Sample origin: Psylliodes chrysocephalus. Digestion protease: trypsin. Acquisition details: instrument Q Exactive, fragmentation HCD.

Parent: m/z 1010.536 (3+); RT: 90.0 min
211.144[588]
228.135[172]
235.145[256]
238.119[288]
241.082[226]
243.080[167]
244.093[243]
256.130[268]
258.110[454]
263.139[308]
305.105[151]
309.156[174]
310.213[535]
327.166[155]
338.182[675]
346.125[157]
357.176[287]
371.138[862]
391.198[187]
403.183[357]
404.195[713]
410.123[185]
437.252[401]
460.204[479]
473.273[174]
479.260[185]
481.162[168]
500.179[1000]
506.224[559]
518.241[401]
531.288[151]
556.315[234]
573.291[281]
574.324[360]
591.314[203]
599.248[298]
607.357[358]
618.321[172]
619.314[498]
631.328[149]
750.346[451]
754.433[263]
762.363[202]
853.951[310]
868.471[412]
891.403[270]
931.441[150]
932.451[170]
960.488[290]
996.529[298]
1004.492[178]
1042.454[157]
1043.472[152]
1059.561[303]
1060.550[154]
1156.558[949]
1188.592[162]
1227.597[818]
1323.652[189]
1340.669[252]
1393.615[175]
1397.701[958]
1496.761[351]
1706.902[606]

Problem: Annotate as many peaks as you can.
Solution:
y2	338.18
y3	437.25
y5	607.36
y6	754.43
y7	868.47
y8	996.53
y9	1156.56
y10	1227.60
y11	1340.67
y12	1397.70
y13	1496.76
y15	1706.90
y15^2	853.95
b2	263.14
b3	391.20
b4	506.22
b5	619.31
b6	750.35
b8	960.49
b9	1059.56
b11	1323.65
a2	235.15
a5	591.31
int PI	211.14
int VQ	228.14
int QD	244.09
int PIV	310.21
int QDI	357.18
int PIVY	473.27
int PIVYT	574.32

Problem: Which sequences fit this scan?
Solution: YVQDIMPIVYTPIVGLAC[Carbamidomethyl]QNFGLVYR, good, 90%

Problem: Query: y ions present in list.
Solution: y2, y3, y5, y6, y7, y8, y9, y10, y11, y12, y13 and y15.

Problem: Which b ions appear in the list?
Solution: b2, b3, b4, b5, b6, b8, b9 and b11.